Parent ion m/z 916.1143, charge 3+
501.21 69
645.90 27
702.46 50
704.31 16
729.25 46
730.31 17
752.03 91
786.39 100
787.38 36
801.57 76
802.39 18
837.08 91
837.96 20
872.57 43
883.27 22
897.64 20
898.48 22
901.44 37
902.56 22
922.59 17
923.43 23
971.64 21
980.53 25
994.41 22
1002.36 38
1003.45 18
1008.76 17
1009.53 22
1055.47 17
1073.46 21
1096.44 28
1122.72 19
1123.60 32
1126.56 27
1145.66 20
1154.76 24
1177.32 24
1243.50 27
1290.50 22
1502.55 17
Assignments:
501.21,y4
645.90,b13++
702.46,b14++
729.25,y6
730.31,y6 iso1
752.03,b15++
786.39,y7
787.38,y7 iso1
801.57,b16++
837.08,b17++
872.57,b18++
883.27,y8-H2O
901.44,y8
902.56,y8 iso1
923.43,b19++
971.64,b20-H2O++ or y19++
980.53,b20++
1002.36,y9
1003.45,y9 iso1
1008.76,b21++
1055.47,y10-H2O
1073.46,y10
1126.56,y23-H2O++ or y11-H2O
1177.32,b12 or y24-H2O++
1243.50,y12
1290.50,b13
1502.55,b15
First choice: NM(+15.99)ITGAAQMDGAILVVAATDGPMPQTR at M+1 (0.90)
PTMs: oxidation on M2; Chemical formula: C114H193N33O39S3; Residues whose order the peaks leave open: N1-I13, P22-M23, P24-R27

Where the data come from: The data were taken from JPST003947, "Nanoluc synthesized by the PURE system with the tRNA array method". The study builds a tRNA array method to express all 21 tRNAs from one polycistronic DNA template in a reconstituted cell-free transcription/translation system (PURE system), allowing genetic code reassignment. Nanoluc with five Leu CUU codons changed to ACG was translated with either tRNA-Thr(CGU) or tRNA-Leu(CGU), and LC-MS/MS checked which amino acid was incorporated at the ACG codons. Recorded for this sample: material: in vitro translated Nanoluc protein. Proteolytic enzyme: trypsin. The mass spectrometer used was LTQ Orbitrap Velos, with CID as the fragmentation method. Fragment masses are of low resolution, good to about 0.5 m/z.